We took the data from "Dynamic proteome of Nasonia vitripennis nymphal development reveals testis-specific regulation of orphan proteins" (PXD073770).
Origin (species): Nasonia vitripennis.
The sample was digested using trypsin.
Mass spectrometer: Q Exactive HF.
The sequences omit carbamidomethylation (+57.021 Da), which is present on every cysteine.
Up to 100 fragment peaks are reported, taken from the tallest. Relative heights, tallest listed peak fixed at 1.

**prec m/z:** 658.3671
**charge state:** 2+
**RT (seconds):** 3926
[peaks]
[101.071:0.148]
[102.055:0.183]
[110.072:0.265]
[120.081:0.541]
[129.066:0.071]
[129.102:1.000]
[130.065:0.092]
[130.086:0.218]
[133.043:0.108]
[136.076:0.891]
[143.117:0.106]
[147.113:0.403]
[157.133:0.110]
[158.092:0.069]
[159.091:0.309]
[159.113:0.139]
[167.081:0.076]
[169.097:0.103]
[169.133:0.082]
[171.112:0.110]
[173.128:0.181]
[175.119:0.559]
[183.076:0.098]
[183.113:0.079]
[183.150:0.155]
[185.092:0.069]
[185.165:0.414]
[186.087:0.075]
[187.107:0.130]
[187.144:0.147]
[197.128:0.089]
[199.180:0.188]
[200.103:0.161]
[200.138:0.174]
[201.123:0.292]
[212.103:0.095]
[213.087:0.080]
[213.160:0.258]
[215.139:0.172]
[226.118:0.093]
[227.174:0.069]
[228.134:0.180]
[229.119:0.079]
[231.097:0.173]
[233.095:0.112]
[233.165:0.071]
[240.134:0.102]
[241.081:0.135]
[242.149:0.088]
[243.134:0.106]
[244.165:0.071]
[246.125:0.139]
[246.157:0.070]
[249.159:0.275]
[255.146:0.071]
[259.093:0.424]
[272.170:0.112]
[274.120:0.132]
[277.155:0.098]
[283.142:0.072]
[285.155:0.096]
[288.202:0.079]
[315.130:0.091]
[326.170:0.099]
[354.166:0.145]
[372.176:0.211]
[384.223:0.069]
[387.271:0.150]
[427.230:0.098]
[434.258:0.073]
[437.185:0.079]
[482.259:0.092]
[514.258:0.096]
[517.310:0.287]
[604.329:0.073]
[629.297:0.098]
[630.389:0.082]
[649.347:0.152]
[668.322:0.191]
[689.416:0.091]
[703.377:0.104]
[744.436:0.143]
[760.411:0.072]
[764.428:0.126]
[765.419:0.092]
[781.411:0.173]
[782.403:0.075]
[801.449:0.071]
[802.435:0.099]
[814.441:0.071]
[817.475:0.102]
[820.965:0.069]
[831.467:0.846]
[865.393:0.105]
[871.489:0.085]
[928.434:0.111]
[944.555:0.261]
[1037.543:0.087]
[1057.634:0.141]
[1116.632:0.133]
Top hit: EELISNLGTIAR - secure, 99%
Calculated mass: 1314.7143 Da
Precursor mass error: +4.0 ppm
Species: Nasonia vitripennis
Neutral mass: 1314.720 Da
Fragment matches: {"y1": 175.119, "y2": 246.157, "y5": 517.310, "y6": 630.389, "y7": 744.436, "y8": 831.467, "y9": 944.555, "y10": 1057.634, "b2": 259.093, "b3": 372.176, "y1-NH3": 158.092, "y8-NH3": 814.441, "b2-H2O": 241.081, "b3-H2O": 354.166, "b6-H2O": 668.322, "b7-H2O": 781.411, "a1": 102.055, "a2": 231.097, "int. NLG": 285.155}